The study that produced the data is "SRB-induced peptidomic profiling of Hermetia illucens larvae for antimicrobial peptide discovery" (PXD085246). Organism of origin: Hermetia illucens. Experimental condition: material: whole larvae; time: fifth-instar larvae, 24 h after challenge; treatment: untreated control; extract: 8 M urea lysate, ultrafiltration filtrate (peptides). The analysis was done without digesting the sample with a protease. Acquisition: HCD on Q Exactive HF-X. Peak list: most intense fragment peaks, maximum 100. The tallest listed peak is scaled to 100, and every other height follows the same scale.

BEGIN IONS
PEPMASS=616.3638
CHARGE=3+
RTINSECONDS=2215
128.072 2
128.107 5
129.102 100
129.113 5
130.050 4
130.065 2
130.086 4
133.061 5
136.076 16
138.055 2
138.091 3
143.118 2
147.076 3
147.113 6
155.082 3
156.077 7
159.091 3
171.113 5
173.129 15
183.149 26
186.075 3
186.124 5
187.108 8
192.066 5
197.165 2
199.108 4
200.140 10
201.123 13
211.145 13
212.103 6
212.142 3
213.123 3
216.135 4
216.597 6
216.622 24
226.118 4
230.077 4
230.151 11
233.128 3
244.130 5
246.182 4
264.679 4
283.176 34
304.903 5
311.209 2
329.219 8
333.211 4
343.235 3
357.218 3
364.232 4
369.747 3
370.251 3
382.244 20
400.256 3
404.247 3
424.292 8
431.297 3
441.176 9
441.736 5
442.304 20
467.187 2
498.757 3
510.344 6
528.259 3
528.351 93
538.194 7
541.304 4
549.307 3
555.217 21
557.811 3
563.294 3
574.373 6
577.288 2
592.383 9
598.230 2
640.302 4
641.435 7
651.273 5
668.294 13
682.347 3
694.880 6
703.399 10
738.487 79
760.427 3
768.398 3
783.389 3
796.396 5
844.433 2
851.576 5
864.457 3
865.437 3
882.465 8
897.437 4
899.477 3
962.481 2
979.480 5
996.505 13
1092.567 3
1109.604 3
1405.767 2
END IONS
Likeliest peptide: VTKIPNNDNLPLPGKVK, probability 99%
Calculated mass: 1846.0676 Da | Precursor mass error: +1.0 ppm | Backbone bonds with an ion: 11 of 16 | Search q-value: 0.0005
Matched peaks:
y1-H2O 129.102
y5 528.351
y7 738.487
int PGK 283.176
int PNNDN 555.217
b4 442.304
int PGKV 382.244
a2 173.129
b9 996.505
b2 201.123
y13 2+ 703.399
int PNND 441.176
int PLPGKV 592.383
b4-H2O 424.292
b8 882.465
b3 329.219
y6 641.435
y1 147.113
y13-NH3 2+ 694.880
b9-NH3 979.480
b8 2+ 441.736
y8 851.576
y2 246.182
y1-NH3 130.086
y5 2+ 264.679
y7 2+ 369.747
b9 2+ 498.757
int TKI 343.235
y4 431.297
b10-NH3 1092.567
b8-NH3 865.437
b10 1109.604
b8-H2O 864.457
y13 1405.767
b3-H2O 311.209